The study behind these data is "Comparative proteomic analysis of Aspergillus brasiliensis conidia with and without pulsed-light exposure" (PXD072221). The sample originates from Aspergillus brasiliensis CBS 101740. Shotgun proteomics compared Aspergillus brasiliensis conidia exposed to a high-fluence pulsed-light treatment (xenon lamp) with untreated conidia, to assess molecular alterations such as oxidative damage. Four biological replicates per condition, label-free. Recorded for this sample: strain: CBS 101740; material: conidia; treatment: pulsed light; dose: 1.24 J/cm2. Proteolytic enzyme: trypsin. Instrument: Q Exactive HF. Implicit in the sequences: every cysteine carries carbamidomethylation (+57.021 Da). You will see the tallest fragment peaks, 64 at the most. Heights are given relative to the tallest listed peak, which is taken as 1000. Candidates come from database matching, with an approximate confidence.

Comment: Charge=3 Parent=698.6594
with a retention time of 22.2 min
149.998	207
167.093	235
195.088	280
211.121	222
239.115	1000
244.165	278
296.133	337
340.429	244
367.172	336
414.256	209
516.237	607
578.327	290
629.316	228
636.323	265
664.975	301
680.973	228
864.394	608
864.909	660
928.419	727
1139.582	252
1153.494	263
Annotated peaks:
internal-HG-CO: 167.093
internal-HG: 195.088
a2: 211.121
b2: 239.115
b3: 296.133
b4: 367.172
y5: 578.327
y11^2: 636.323
y18^3: 664.975
y15^2: 864.394
y17^2: 928.419
Proposed peptides:
1. THGAPEDDERHVGDLGNFK (high)
Mods: none | Chemical formula: C88H132N28O32 | Error: +0.1 ppm | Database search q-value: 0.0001 | Species: Aspergillus brasiliensis | Order taken from the database: P5-D8, E9-D14, L15-K19